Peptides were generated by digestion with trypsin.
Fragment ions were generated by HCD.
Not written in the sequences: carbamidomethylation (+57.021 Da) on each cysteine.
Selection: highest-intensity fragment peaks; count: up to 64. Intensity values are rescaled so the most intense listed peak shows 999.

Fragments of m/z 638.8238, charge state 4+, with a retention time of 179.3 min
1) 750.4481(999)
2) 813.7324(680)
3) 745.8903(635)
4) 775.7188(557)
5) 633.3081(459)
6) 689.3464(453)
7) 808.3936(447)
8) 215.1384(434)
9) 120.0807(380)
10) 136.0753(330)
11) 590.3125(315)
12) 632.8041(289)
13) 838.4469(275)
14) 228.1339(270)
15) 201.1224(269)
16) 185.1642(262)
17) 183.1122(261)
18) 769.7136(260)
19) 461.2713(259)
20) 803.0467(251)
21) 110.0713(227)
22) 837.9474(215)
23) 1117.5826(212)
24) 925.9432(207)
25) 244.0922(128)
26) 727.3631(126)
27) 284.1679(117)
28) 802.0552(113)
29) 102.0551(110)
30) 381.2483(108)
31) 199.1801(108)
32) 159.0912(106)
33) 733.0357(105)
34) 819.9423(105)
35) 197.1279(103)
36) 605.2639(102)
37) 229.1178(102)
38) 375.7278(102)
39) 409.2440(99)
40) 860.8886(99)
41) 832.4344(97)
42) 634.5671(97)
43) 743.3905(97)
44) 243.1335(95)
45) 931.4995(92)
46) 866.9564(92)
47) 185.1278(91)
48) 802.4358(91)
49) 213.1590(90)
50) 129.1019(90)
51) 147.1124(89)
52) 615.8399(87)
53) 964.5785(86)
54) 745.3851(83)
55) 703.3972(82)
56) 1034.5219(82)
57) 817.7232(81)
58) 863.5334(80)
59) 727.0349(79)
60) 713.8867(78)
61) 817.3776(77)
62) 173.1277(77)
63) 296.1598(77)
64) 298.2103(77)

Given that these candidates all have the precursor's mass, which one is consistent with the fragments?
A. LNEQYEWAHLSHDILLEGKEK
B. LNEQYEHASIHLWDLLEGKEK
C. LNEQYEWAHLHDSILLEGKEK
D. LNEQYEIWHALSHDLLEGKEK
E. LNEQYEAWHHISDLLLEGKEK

Answer: B
Series b and y, matched ions: 8 for A, 12 for B, 8 for C, 9 for D and 8 for E.

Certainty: 99%
Assignments: [(147.1124, "y1"), (461.2713, "y4"), (590.3125, "y5"), (703.3972, "y6"), (931.4995, "y8"), (1117.5826, "y9"), (615.8399, "y10^2"), (819.9423, "y14^2"), (1034.5219, "y17^2"), (775.7188, "y19^3"), (813.7324, "y20^3"), (228.1339, "b2"), (129.1019, "y1-H2O"), (634.5671, "precursor-NH3^4"), (102.0551, "E immonium"), (110.0713, "H immonium"), (136.0753, "Y immonium"), (159.0912, "W immonium")]